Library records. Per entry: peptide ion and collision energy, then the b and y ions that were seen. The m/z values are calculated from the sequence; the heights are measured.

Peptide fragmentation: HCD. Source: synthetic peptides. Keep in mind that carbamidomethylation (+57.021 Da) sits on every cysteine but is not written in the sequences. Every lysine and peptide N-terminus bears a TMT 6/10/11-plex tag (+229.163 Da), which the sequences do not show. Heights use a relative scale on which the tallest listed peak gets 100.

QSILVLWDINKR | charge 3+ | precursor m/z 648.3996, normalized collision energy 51
175.119; 38% "y1" | 266.692; 2% "y2^2+" | 323.714; 2% "y3^2+" | 358.229; 56% "b1" | 380.256; 14% "y4^2+" | 445.261; 100% "b2" | 532.377; 4% "y2" | 558.345; 77% "b3" | 646.420; 3% "y3" | 671.429; 64% "b4"
759.504; 14% "y4" | 770.497; 15% "b5" | 874.531; 4% "y5" | 883.581; 2% "b6" | 1060.610; 3% "y6" | 1173.694; 3% "y7" | 1272.763; 2% "y8"

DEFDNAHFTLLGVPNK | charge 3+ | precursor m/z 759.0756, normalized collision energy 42
294.189; 2% "y3^2+" | 345.197; 10% "b1" | 376.276; 38% "y1" | 474.240; 10% "b2" | 490.319; 11% "y2" | 529.741; 47% "b7^2+" | 587.371; 100% "y3" | 603.275; 17% "b8^2+" | 621.308; 8% "b3" | 653.799; 14% "b9^2+"
686.440; 4% "y4" | 710.341; 1% "b10^2+" | 736.335; 33% "b4" | 743.461; 13% "y5" | 850.378; 43% "b5" | 856.545; 7% "y6" | 921.415; 70% "b6" | 969.629; 2% "y7" | 1058.474; 3% "b7"

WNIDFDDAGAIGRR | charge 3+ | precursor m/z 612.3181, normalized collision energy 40
166.114; 1% "y2^2+" | 175.119; 49% "y1" | 194.624; 3% "y3^2+" | 251.166; 7% "y4^2+" | 286.685; 6% "y5^2+" | 315.196; 13% "y6^2+" | 331.220; 1% "y2" | 350.714; 100% "y7^2+" | 388.242; 16% "y3" | 408.228; 33% "y8^2+"
416.250; 20% "b1" | 465.741; 3% "y9^2+" | 501.326; 5% "y4" | 530.292; 61% "b2" | 539.275; 23% "y10^2+" | 572.363; 3% "y5" | 596.789; 2% "y11^2+" | 629.384; 7% "y6" | 643.377; 19% "b3" | 653.331; 2% "y12^2+"
700.421; 9% "y7" | 710.352; 3% "y13^2+" | 758.403; 48% "b4" | 815.448; 4% "y8" | 830.918; 1% "b13^2+" | 905.472; 2% "b5" | 930.475; 1% "y9" | 1020.499; 6% "b6" | 1077.544; 1% "y10" | 1135.526; 7% "b7"
1263.584; 1% "b9"

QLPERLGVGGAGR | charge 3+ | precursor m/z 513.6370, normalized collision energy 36
175.119; 100% "y1" | 303.178; 6% "y3" | 358.229; 22% "b1" | 360.199; 4% "y4" | 417.220; 23% "y5" | 421.751; 19% "y9^2+" | 427.258; 23% "b5^2+" | 471.313; 35% "b2" | 486.273; 19% "y10^2+" | 516.289; 9% "y6"
534.799; 14% "y11^2+" | 561.845; 4% "b8^2+" | 573.310; 36% "y7" | 591.341; 23% "y12^2+" | 618.867; 30% "b10^2+" | 654.385; 22% "b11^2+" | 682.896; 32% "b12^2+" | 686.394; 25% "y8" | 697.408; 16% "b4"

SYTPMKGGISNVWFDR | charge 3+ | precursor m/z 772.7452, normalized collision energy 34
175.119; 100% "y1" | 317.202; 20% "b1" | 480.266; 20% "b2" | 581.313; 30% "b3" | 583.836; 20% "b6^2+" | 640.857; 20% "b8^2+" | 697.399; 10% "b9^2+" | 754.415; 10% "y11^2+" | 797.937; 50% "b11^2+" | 847.471; 40% "b12^2+"
868.461; 30% "y13^2+" | 1071.558; 30% "b15^2+" | 1150.564; 10% "y10"

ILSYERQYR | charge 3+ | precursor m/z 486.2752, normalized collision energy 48
175.119; 61% "y1" | 311.675; 10% "y4^2+" | 338.182; 19% "y2" | 343.254; 100% "b1" | 376.196; 1% "y5^2+" | 456.338; 54% "b2" | 457.728; 1% "y6^2+" | 466.241; 19% "y3" | 496.292; 4% "b6^2+" | 501.244; 2% "y7^2+"
543.370; 34% "b3" | 557.786; 4% "y8^2+" | 706.434; 3% "b4" | 835.476; 3% "b5"

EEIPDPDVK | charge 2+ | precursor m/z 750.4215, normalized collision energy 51
359.213; 100% "b1" | 376.276; 24% "y1" | 475.344; 24% "y2" | 488.255; 78% "b2" | 590.371; 3% "y3" | 601.339; 5% "b3" | 687.424; 8% "y4" | 813.419; 2% "b5"

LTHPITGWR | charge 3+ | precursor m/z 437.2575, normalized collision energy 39
175.119; 30% "y1" | 291.184; 9% "b3^2+" | 339.710; 1% "b4^2+" | 343.254; 70% "b1" | 361.198; 4% "y2" | 365.206; 4% "y6^2+" | 396.252; 2% "b5^2+" | 418.220; 17% "y3" | 444.302; 95% "b2" | 519.267; 100% "y4"
581.361; 33% "b3" | 632.352; 40% "y5" | 729.404; 26% "y6"

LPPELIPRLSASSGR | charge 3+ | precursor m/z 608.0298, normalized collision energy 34
175.119; 11% "y1" | 343.254; 67% "b1" | 406.204; 1% "y4" | 440.307; 2% "b2" | 465.759; 10% "y9^2+" | 477.242; 2% "y5" | 522.301; 2% "y10^2+" | 564.274; 3% "y6" | 573.366; 5% "b8^2+" | 578.844; 50% "y11^2+"
643.365; 2% "y12^2+" | 666.402; 23% "b4" | 673.424; 1% "b10^2+" | 677.358; 6% "y7" | 691.891; 9% "y13^2+" | 708.942; 2% "b11^2+" | 740.418; 100% "y14^2+" | 752.458; 3% "b12^2+" | 779.486; 13% "b5" | 795.974; 3% "b13^2+"
824.485; 5% "b14^2+" | 892.570; 4% "b6" | 930.512; 1% "y9"

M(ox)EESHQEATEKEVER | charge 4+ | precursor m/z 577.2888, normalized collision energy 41
175.119; 62% "y1" | 304.162; 7% "y2" | 377.206; 6% "b1" | 403.230; 21% "y3" | 430.195; 7% "b5^2+" | 445.269; 23% "y5^2+" | 494.224; 8% "b6^2+" | 506.248; 12% "b2" | 509.790; 13% "y6^2+" | 528.944; 13% "y11^3+"
532.273; 8% "y4" | 557.955; 5% "y12^3+" | 558.745; 4% "b7^2+" | 560.314; 30% "y7^2+" | 592.294; 2% "b11^3+" | 594.264; 1% "b8^2+" | 595.833; 71% "y8^2+" | 635.291; 24% "b3" | 643.983; 2% "y14^3+" | 660.354; 100% "y9^2+"
722.323; 31% "b4" | 724.383; 77% "y10^2+" | 792.913; 8% "y11^2+" | 836.429; 4% "y12^2+" | 859.382; 6% "b5" | 889.530; 3% "y5" | 900.950; 2% "y13^2+" | 965.471; 3% "y14^2+" | 1119.621; 2% "y7" | 1190.658; 3% "y8"
1319.700; 2% "y9"

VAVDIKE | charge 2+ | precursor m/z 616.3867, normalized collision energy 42
329.239; 58% "b1" | 400.276; 62% "b2" | 499.344; 27% "b3" | 505.318; 38% "y2" | 542.860; 6% "b6^2+" | 614.371; 100% "b4" | 618.402; 53% "y3" | 727.455; 17% "b5" | 733.429; 20% "y4" | 832.498; 12% "y5"
903.535; 28% "y6"

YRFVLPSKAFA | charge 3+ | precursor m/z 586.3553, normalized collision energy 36
237.123; 20% "y2" | 275.171; 26% "b2^2+" | 308.160; 2% "y3" | 348.705; 17% "b3^2+" | 393.234; 4% "b1" | 398.239; 40% "b4^2+" | 425.255; 37% "y6^2+" | 454.781; 54% "b5^2+" | 503.308; 12% "b6^2+" | 546.824; 6% "b7^2+"
549.335; 4% "b2" | 665.418; 13% "y4" | 682.916; 18% "y10^2+" | 696.403; 5% "b3" | 725.453; 13% "b8^2+" | 752.450; 32% "y5" | 760.971; 13% "b9^2+" | 795.471; 15% "b4" | 849.503; 100% "y6" | 908.556; 22% "b5"
962.587; 13% "y7" | 1061.656; 4% "y8" | 1092.640; 2% "b7" | 1208.724; 3% "y9"

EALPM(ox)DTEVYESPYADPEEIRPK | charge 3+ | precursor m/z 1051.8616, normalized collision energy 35
359.213; 13% "b1" | 371.760; 10% "y4^2+" | 376.276; 2% "y1" | 430.250; 37% "b2" | 436.282; 4% "y5^2+" | 473.328; 17% "y2" | 543.334; 81% "b3" | 549.329; 100% "y7^2+" | 606.843; 2% "y8^2+" | 629.430; 2% "y3"
640.387; 2% "b4" | 642.361; 1% "y9^2+" | 723.893; 1% "y10^2+" | 742.514; 10% "y4" | 772.420; 14% "y11^2+" | 787.422; 5% "b5" | 815.936; 7% "y12^2+" | 871.556; 4% "y5" | 880.457; 2% "y13^2+" | 902.449; 8% "b6"
961.989; 3% "y14^2+" | 1000.599; 2% "y6" | 1003.497; 2% "b7" | 1011.523; 3% "y15^2+" | 1076.044; 2% "y16^2+" | 1097.652; 90% "y7" | 1126.568; 1% "y17^2+" | 1132.539; 10% "b8" | 1212.679; 8% "y8" | 1231.608; 6% "b9"
1283.716; 7% "y9" | 1394.671; 2% "b10" | 1446.779; 5% "y10" | 1523.714; 2% "b11" | 1543.832; 24% "y11" | 1610.746; 1% "b12" | 1630.864; 12% "y12" | 1759.906; 5% "y13" | 1922.970; 6% "y14"